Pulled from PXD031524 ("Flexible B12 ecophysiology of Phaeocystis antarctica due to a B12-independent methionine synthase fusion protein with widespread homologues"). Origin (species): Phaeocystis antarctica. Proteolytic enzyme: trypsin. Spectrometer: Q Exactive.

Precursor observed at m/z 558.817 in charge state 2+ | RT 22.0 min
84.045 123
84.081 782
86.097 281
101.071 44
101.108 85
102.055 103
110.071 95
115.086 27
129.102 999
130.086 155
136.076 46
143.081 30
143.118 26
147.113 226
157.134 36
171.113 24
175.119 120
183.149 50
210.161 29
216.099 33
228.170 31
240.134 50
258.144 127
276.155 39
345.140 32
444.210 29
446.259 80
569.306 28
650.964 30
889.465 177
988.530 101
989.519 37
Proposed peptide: KVSQEVGIEK, probability 99%
Monoisotopic mass: 1115.6186 Da; Matched intensity: 84%; Bond coverage: 5 of 9; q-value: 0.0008; Taxon: Phaeocystis antarctica; Order not shown by the fragments: S3-V6, G7-I8
Explained peaks:
E-H2O immonium: 84.045
K-NH3 immonium: 84.081
L/I immonium: 86.097
Q immonium: 101.071
a1: 101.108
E immonium: 102.055
y1-H2O: 129.102
y1-NH3: 130.086
y1: 147.113
b2-H2O: 210.161
b2: 228.170
y2-H2O: 258.144
y2: 276.155
internal SQE: 345.140
internal VSQE: 444.210
y4: 446.259
y8: 889.465
y9: 988.530